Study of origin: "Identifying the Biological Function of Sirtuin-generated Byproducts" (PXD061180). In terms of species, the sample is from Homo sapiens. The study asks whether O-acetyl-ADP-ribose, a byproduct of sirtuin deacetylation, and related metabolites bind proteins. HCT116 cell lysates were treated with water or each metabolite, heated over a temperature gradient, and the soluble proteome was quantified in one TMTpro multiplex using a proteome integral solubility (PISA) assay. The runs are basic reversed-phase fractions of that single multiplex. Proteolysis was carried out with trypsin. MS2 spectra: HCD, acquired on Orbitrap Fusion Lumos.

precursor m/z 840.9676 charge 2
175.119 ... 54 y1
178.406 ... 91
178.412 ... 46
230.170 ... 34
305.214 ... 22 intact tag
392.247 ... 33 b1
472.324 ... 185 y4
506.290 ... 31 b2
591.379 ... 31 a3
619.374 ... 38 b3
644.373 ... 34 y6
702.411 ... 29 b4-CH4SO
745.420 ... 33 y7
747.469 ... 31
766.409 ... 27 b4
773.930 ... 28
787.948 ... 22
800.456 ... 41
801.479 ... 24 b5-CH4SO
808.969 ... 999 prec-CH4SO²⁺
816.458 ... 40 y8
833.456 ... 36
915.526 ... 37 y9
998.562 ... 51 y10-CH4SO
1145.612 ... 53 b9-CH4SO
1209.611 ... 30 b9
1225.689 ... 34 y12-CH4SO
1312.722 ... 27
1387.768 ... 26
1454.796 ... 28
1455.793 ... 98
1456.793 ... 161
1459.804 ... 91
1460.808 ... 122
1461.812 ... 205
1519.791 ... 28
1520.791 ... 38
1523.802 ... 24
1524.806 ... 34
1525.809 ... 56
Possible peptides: {"(tmtpro)-SNLM(ox)VATGDLAIR": "near certain, 99%"}
Formula: C65[13C]7H126N18[15N]2O23S
Calculated monoisotopic mass: 1679.9201 Da
Bonds covered: 9 of 12
Species: Homo sapiens
Order not fixed by the main ion series: G8-D9, L10-I12